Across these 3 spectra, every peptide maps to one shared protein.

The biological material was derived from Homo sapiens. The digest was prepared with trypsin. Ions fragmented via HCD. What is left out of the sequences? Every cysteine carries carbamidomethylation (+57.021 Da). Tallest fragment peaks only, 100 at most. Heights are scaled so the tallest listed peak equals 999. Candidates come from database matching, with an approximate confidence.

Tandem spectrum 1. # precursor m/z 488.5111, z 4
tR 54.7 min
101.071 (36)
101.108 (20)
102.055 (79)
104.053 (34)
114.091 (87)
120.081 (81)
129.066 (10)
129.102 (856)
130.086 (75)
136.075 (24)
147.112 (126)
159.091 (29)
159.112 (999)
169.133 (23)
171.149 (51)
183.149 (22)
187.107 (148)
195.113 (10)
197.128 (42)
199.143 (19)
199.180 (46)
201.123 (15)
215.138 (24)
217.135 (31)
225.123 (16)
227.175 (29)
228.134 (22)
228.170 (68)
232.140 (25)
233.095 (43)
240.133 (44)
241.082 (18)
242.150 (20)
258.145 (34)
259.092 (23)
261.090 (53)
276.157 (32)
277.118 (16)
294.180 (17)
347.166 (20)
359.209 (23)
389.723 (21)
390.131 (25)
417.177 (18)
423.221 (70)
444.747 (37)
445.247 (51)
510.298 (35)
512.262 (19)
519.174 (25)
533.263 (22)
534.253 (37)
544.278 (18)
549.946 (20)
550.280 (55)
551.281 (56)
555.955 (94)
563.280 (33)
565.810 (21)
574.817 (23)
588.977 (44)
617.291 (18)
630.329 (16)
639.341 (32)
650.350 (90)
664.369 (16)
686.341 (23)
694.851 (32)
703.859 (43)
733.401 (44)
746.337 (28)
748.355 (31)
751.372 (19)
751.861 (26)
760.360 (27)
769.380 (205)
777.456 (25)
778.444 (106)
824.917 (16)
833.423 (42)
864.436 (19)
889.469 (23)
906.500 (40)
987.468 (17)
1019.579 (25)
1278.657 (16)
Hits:
1. SVVKMEEELQKVQFEK	99%
Interpreted peaks: 101.071 (immonium Q), 101.108 (immonium K), 102.055 (immonium E), 104.053 (immonium M), 120.081 (immonium F), 129.102 (y1-H2O), 130.086 (y1-NH3), 147.112 (y1), 159.112 (a2), 171.149 (int. VV-CO), 187.107 (b2), 199.143 (int. VV), 228.134 (int. VQ), 228.170 (int. VK), 233.095 (int. ME-CO), 241.082 (int. EE-H2O), 242.150 (int. LQ), 258.145 (y2-H2O), 259.092 (int. EE), 261.090 (int. ME), 276.157 (y2), 277.118 (int. FE), 359.209 (int. VKM), 389.723 (y6++), 390.131 (int. MEE), 423.221 (y3), 444.747 (y7-H2O++), 445.247 (y7-NH3++), 510.298 (y8++), 519.174 (int. MEEE), 533.263 (y4-H2O), 534.253 (y4-NH3), 551.281 (y4), 555.955 (y13+++), 565.810 (y9-H2O++), 574.817 (y9++), 588.977 (y14+++), 630.329 (y10-H2O++), 639.341 (y10++), 650.350 (y5), 694.851 (y11-H2O++), 703.859 (y11++), 769.380 (y12++), 778.444 (y6), 824.917 (y13-NH3++), 833.423 (y13++), 889.469 (y7-NH3), 906.500 (y7), 1019.579 (y8)

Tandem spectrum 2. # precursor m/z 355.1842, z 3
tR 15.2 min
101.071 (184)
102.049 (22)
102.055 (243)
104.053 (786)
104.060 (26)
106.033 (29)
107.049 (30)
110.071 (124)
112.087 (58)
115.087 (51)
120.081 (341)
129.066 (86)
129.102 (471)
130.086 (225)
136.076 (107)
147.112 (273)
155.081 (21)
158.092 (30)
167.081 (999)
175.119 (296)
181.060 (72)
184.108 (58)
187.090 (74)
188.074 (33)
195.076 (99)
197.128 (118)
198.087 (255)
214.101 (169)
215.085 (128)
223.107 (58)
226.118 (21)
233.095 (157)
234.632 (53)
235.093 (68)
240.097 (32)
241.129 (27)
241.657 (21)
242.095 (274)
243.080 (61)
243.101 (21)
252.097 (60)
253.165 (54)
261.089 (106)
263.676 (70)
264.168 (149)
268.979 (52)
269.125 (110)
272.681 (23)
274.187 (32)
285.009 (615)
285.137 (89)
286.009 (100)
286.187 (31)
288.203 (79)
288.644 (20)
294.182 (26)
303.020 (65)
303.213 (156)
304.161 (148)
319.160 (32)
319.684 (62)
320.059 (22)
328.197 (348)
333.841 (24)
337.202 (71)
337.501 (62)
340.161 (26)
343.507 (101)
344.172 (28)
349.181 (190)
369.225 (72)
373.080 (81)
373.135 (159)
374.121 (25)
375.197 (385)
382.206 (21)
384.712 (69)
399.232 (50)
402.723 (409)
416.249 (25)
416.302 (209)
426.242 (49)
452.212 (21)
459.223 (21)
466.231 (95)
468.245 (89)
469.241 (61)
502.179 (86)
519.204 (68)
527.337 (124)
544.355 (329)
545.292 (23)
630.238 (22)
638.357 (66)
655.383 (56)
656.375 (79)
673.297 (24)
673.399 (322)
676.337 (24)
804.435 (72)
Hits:
1. QMMEQLRK	99%
Interpreted peaks: 101.071 (a1), 102.055 (immonium E), 104.053 (immonium M), 112.087 (immonium R-NH3), 129.102 (y1-H2O), 130.086 (y1-NH3), 147.112 (y1), 242.095 (b2-H2O), 243.080 (b2-NH3), 264.168 (y4-NH3++), 272.681 (y4++), 286.187 (y2-NH3), 303.213 (y2), 328.197 (y5-H2O++), 337.202 (y5++), 349.181 (precursor-H2O+++), 373.135 (b3-H2O), 374.121 (b3-NH3), 402.723 (y6++), 416.302 (y3), 459.223 (b7++), 468.245 (y7++), 502.179 (b4-H2O), 544.355 (y4), 630.238 (b5-H2O), 655.383 (y5-H2O), 656.375 (y5-NH3), 673.399 (y5), 804.435 (y6)

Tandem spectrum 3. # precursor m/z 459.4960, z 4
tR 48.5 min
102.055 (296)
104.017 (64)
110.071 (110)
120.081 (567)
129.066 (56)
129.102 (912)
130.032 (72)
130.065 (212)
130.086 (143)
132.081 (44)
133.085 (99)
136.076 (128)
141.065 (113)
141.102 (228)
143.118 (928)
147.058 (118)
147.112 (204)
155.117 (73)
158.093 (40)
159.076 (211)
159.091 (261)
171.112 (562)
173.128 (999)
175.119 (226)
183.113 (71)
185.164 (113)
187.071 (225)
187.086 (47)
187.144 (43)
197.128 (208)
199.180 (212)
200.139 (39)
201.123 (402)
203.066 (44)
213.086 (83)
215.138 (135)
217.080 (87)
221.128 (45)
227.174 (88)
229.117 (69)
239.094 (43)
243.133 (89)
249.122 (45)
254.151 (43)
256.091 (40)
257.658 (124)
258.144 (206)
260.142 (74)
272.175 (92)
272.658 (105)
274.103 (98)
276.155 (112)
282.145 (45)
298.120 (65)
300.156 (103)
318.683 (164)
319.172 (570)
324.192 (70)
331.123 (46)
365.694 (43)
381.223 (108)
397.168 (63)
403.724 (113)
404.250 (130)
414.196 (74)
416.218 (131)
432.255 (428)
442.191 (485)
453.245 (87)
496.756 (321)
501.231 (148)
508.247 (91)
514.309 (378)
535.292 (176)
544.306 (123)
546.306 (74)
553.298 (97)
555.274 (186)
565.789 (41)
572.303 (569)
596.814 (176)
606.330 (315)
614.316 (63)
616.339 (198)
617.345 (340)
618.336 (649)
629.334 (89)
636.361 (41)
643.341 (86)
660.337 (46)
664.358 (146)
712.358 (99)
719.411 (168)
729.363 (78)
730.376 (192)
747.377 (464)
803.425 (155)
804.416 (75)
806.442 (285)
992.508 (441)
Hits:
1. KSENIASLGESLAMKEK	99%
Interpreted peaks: 102.055 (immonium E), 129.102 (y1-H2O), 130.086 (y1-NH3), 147.112 (y1), 256.091 (int. GES-H2O), 258.144 (y2-H2O), 274.103 (int. GES), 276.155 (y2), 282.145 (int. LGE-H2O), 300.156 (int. LGE), 331.123 (int. SEN), 365.694 (b7++), 403.724 (y7++), 404.250 (y3), 442.191 (b4-NH3), 496.756 (y9++), 535.292 (y4), 544.306 (a5), 553.298 (y10++), 555.274 (b5-NH3), 572.303 (b5), 596.814 (y11++), 606.330 (y5), 643.341 (b6), 712.358 (b7-H2O), 719.411 (y6), 730.376 (b7), 806.442 (y7), 992.508 (y9)

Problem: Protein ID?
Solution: Testis-specific gene 10 protein (TSGA10, Q9BZW7).

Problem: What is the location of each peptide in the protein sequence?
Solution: KSENIASLGESLAMKEK (280-296), QMMEQLRK (412-419), SVVKMEEELQKVQFEK (486-501).

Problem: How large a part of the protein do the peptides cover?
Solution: The peptides include 41 of the 698 residues of the protein (6%).